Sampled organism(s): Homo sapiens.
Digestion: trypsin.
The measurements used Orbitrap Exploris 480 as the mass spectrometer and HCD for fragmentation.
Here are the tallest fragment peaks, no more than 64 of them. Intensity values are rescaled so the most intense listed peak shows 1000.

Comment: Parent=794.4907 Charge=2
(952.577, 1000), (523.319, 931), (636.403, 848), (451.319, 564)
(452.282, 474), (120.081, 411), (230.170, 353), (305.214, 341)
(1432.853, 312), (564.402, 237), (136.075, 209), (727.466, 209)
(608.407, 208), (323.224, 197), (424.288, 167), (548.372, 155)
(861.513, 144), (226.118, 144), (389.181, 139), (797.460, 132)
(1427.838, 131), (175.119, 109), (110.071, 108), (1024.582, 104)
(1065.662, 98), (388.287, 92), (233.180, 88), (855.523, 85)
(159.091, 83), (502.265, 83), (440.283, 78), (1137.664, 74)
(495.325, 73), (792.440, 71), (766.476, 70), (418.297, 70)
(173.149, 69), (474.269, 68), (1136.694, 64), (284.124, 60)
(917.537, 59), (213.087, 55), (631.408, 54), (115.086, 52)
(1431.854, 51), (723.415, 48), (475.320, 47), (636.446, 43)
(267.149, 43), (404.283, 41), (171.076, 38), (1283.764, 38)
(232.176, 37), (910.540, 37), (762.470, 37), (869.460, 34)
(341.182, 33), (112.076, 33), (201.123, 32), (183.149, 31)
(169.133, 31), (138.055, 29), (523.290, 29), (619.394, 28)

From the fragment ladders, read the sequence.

Precursor (2+) at m/z 794.4907: neutral mass 1586.967 Da.

y series | from C-terminus | start H2O + H+ (19.018):
y1 451.319: +432.301 = K(+304.21)
y2 564.402: +113.083 = L/I
y3 727.466: +163.064 = Y
y4 855.523: +128.057 = Q
y5 952.577: +97.054 = P
y6 1065.662: +113.085 = L/I
y7 1136.694: +71.032 = A
How far from the last y ion to MH+? 451.28 = F with the terminal +304.21

Take a proton (1.007) as the start and read the b series from the N-terminus:
b1 452.282: +451.275 = F with the terminal +304.21
b2 523.319: +71.037 = A
b3 636.403: +113.084 = L/I
b5 861.513: +225.110 = perhaps P + Q (order unknown)
b6 1024.582: +163.069 = Y
b7 1137.664: +113.082 = L/I
(MH+ - H2O) less the final b ion: 432.30 = K(+304.21)

The matched sequence, (tmtpro)-FALPQYLK(tmtpro), has a theoretical mass of 1586.968 Da. Note that the steps do not separate L from I.

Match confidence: 0.99
Peak labels: 952.58 y5 | 523.32 b2 | 636.40 b3 | 451.32 y1 | 452.28 b1 | 120.08 F immonium | 305.21 cleaved tag | 564.40 y2 | 136.08 Y immonium | 727.47 y3 | 608.41 a3 | 424.29 a1 | 861.51 b5 | 226.12 int. PQ | 389.18 int. PQY | 1024.58 b6 | 1065.66 y6 | 855.52 y4 | 502.27 int. LPQY | 1137.66 b7 | 495.33 a2 | 1136.69 y7